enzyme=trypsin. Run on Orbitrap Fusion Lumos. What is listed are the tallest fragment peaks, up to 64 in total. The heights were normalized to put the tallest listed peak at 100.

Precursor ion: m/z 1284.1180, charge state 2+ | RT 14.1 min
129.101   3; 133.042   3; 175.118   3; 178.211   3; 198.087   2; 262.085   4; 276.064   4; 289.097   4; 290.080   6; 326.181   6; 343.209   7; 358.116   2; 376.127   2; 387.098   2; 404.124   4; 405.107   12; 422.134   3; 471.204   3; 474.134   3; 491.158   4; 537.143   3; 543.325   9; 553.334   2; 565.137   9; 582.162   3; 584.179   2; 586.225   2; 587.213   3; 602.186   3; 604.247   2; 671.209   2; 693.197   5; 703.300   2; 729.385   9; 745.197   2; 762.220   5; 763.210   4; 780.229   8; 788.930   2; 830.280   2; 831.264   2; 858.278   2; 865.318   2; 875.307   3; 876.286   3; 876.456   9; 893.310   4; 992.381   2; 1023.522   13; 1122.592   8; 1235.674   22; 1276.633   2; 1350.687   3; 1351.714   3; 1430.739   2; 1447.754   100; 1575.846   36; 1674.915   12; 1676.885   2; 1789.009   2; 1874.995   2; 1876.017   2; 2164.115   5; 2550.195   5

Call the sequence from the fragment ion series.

Converting the precursor at m/z 1284.1180 (2+) to neutral mass gives 2566.221 Da.

y fragments, read from the C-terminus, starting with one water and one proton (19.018):
y1 175.118: +156.100 = R
y3 343.209: +168.091 = a gap that may be A + P (this step gives no order)
y5 543.325: +200.116 = a gap that may be L/I + S, or T + V (this step gives no order)
y ion 729.385: +186.060 = a gap that may be W, or A + D, or E + G (this step gives no order)
y ion 876.456: +147.071 = F
y ion 1023.522: +147.066 = F
y ion 1122.592: +99.070 = V
y ion 1235.674: +113.082 = L/I
y ion 1350.687: +115.013 = D
y ion 1447.754: +97.067 = P
y ion 1575.846: +128.092 = K
y ion 1674.915: +99.069 = V
Mass difference, last y ion to MH+: 892.31 = unidentified residues

b-ion ladder, read starting at the N-terminus, from a single proton (1.007):
b2 290.080: +289.073 = a gap that may be C(+57.02) + E (this step gives no order)
b3 405.107: +115.027 = D
b4 565.137: +160.030 = C(+57.02)
b5 693.197: +128.060 = Q
b6 780.229: +87.032 = S
b7 893.310: +113.081 = L/I
b8 992.381: +99.071 = V

These singly charged ions give only part of the sequence: (289.073 Da)DC[+57.0215]QSLVKPDLVFF(186.060 Da)(200.116 Da)(168.091 Da)R. L is written for L/I.

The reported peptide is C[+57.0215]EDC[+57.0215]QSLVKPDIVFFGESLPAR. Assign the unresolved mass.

289.073: C[+57.0215]E, 289.073 by calculation
186.060: GE, 186.064 by calculation
200.116: SL, 200.116 by calculation
168.091: PA, 168.090 by calculation
The peptide's calculated mass is 2566.220 Da.

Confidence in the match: 99%
Fragment assignments: 175.118 = y1 +R, 343.209 = y3 +PA, 543.325 = y5 +SL, 729.385 = y7 +GE, 876.456 = y8 +F, 1023.522 = y9 +F, 1122.592 = y10 +V, 1235.674 = y11 +I, 1350.687 = y12 +D, 1447.754 = y13 +P, 1575.846 = y14 +K, 1674.915 = y15 +V, 290.080 = b2 +C[+57.0215]E, 405.107 = b3 +D, 565.137 = b4 +C[+57.0215], 693.197 = b5 +Q, 780.229 = b6 +S, 893.310 = b7 +L, 992.381 = b8 +V, 326.181 = y3-NH3, 1430.739 = y13-NH3, 387.098 = b3-H2O, 762.220 = b6-H2O, 875.307 = b7-H2O, 876.286 = b7-NH3, 133.042 = a1, 262.085 = a2, 537.143 = a4, 865.318 = a7, 276.064 = int DC[+57.0215], 289.097 = int C[+57.0215]Q, 358.116 = int C[+57.0215]QS-H2O, 376.127 = int C[+57.0215]QS, 404.124 = int DC[+57.0215]Q, 491.158 = int DC[+57.0215]QS